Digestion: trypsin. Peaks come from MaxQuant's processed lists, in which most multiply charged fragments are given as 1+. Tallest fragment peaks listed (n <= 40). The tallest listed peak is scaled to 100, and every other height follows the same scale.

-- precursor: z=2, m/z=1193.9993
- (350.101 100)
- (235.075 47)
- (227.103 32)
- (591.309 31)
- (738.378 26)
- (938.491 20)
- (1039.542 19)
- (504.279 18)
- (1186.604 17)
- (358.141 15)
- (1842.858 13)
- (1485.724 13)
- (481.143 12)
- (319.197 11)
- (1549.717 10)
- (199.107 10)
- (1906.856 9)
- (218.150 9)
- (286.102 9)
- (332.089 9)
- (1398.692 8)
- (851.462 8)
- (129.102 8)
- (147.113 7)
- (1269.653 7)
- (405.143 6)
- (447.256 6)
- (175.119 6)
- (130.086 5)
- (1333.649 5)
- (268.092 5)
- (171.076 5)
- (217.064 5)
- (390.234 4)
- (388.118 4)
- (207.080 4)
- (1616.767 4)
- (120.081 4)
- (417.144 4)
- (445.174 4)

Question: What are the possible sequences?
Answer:
  M(ox)SDMPEMSEM(ox)FTSLFSGGATAK 0.98

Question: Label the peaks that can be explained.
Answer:
m/z 120.081: Imm-F
m/z 129.102: y1-H2O
m/z 130.086: y1-NH3
m/z 147.113: y1
m/z 171.076: b2-CH4SO
m/z 199.107: internal PE-CO
m/z 207.080: a2
m/z 217.064: b2-H2O
m/z 218.150: y2
m/z 227.103: internal PE
m/z 235.075: b2
m/z 286.102: b3-CH4SO
m/z 319.197: y3
m/z 332.089: b3-H2O
m/z 350.101: b3
m/z 358.141: internal MPE
m/z 390.234: y4
m/z 417.144: b4-CH4SO
m/z 445.174: internal PEMS
m/z 447.256: y5
m/z 481.143: b4
m/z 504.279: y6
m/z 591.309: y7
m/z 738.378: y8
m/z 851.462: y9
m/z 938.491: y10
m/z 1039.542: y11
m/z 1186.604: y12
m/z 1269.653: y13-CH4SO
m/z 1333.649: y13
m/z 1398.692: y14-CH4SO
m/z 1485.724: y15-CH4SO
m/z 1549.717: y15
m/z 1616.767: y16-CH4SO
m/z 1842.858: y18-CH4SO
m/z 1906.856: y18

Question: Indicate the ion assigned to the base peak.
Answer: The peak at m/z 350.101 is b3: the first 3 residues (MSD), charge 1+.